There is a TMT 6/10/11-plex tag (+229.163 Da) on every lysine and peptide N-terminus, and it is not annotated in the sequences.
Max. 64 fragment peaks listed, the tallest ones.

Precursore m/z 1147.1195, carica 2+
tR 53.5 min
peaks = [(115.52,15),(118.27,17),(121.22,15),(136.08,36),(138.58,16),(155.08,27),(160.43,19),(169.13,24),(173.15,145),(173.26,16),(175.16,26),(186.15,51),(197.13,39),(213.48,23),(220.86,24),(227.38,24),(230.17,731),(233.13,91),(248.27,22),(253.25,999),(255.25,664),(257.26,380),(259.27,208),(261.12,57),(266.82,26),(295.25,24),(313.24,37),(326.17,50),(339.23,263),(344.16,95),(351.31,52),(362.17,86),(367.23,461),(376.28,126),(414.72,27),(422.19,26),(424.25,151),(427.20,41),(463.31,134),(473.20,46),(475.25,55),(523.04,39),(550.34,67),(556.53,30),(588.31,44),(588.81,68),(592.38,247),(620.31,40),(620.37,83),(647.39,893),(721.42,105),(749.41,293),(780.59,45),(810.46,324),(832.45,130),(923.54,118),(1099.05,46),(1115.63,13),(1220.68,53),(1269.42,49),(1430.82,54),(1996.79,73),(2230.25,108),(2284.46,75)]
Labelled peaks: 376.28 -> y1 +K | 463.31 -> y2 +S | 550.34 -> y3 +S | 647.39 -> y4 +P | 810.46 -> y5 +Y | 923.54 -> y6 +L | 367.23 -> b1 +H | 424.25 -> b2 +G | 620.37 -> b4 +PV | 749.41 -> b5 +E | 832.45 -> b6-CH4SO | 620.31 -> b9-H2O++ | 339.23 -> a1 | 592.38 -> a4 | 721.42 -> a5 | 326.17 -> PVE internal | 344.16 -> PYT-H2O internal | 362.17 -> PYT internal | 473.20 -> PVEM[Oxidation] internal | 475.25 -> PYTL internal | 136.08 -> Imm-Y | 230.17 -> intact tag
Best hit: HGPVEM[Oxidation]PYTLLYPSSK
Match probability: 99%
Theoretical neutral mass: 2292.2230 Da
Precursor mass error: +0.6 ppm
Explained intensity: 54%
Cleavages seen: 10 of 15
Neutral mass: 2292.224 Da

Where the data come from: Sample from Lathyrus oleraceus subsp. oleraceus. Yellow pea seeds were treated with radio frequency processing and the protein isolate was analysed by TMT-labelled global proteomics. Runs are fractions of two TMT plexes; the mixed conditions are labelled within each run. Sample conditions: material: seed protein isolate. Digest: trypsin. Acquisition was done on Q Exactive.